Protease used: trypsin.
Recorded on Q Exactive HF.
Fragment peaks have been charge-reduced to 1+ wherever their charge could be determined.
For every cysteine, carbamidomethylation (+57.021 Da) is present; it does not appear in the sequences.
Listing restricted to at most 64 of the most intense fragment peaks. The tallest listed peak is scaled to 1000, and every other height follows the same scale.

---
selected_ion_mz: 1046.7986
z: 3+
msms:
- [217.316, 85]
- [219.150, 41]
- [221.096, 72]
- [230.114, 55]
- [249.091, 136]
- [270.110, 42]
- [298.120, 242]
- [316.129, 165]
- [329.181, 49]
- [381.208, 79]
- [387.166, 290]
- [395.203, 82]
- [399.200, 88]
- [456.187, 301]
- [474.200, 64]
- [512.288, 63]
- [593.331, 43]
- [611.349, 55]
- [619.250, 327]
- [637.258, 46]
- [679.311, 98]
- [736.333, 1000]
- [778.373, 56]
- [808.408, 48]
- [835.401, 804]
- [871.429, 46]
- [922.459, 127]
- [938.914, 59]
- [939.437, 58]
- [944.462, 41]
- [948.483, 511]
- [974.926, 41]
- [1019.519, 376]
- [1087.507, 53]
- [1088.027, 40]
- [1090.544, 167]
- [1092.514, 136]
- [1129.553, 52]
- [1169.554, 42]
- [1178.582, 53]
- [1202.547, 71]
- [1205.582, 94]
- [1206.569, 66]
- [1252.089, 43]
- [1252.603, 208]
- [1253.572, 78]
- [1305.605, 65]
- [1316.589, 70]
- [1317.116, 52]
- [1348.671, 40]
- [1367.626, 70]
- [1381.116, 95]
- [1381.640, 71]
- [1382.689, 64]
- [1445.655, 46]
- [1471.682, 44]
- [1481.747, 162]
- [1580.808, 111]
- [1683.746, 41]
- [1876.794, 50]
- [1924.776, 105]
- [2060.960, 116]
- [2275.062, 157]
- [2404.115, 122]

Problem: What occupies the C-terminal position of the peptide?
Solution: Arginine, R.

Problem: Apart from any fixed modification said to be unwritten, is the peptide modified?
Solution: Yes. To report: oxidation on M1 and deamidation on N17.

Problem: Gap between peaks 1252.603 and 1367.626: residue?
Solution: The interval measures 115.023 and matches asparagine (N) with deamidation, residue mass 115.027.

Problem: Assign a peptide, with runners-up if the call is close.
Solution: M(+15.99)TEEEVETLLAGHEDAN(+0.98)GCINYEELVR
ID confidence: firm, 98%

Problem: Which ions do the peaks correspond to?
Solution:
221.096	a2
249.091	b2
808.408	y6
922.459	y7
938.914	y16++
1087.507	y19++
1202.547	y21++
1252.089	y22++
1252.603	y10
1316.589	y23++
1367.626	y11
1381.116	y24++
1445.655	y25++
1876.794	y16
2060.960	y18
2275.062	y20
2404.115	y21

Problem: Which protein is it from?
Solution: Uncharacterized protein isoform X1 (wu:fa98e09, A0A8M9PKL9), residues 178 to 204; the same sequence is also encoded elsewhere (other genes: 2).

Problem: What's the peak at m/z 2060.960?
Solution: m/z 2060.960 is labelled y18, which refers to the last 18 residues (LAGHEDANGCINYEELVR), charge 1+.

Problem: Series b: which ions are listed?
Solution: b2.

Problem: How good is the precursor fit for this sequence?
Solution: The calculated m/z equals 1046.8008; accordingly, the error equals -2.1 ppm.